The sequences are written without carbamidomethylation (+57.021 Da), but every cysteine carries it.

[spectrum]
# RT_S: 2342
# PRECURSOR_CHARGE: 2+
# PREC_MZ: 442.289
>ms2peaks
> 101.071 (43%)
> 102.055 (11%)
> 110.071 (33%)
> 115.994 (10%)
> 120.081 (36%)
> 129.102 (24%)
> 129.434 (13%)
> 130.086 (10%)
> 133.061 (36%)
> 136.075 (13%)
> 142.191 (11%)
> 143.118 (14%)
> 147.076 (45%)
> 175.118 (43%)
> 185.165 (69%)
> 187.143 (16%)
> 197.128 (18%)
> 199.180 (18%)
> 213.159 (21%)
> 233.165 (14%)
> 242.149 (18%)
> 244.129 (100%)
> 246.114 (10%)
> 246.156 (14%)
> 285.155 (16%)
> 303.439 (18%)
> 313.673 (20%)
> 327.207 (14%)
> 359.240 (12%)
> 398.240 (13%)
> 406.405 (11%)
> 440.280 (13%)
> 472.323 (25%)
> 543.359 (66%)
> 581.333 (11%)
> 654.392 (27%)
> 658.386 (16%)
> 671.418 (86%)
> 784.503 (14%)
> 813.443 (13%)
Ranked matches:
  VLQALLAR, probability 99%
Modifications: none
Calculated mass: 882.5651 Da
Protein match: Pantothenate kinase (coaA, P9WPA7)
Location: 109-116
Neutral mass: 882.563 Da
Fragment assignments: [(175.118, "y1"), (246.156, "y2"), (359.240, "y3"), (472.323, "y4"), (543.359, "y5"), (671.418, "y6"), (784.503, "y7"), (213.159, "b2"), (654.392, "y6-NH3"), (185.165, "a2"), (101.071, "imm Q")]

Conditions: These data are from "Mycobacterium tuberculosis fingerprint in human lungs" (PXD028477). Species listed for the study: Homo sapiens and Mycobacterium tuberculosis H37Rv. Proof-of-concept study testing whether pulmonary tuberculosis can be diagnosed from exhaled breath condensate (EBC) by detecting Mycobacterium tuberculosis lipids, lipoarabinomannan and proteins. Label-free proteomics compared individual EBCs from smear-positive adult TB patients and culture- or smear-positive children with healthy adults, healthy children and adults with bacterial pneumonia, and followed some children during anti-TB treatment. Conditions of this sample: material: exhaled breath condensate; extract: total protein, trypsin digest. Protease for the digest: trypsin. Spectra were acquired on Q Exactive HF-X.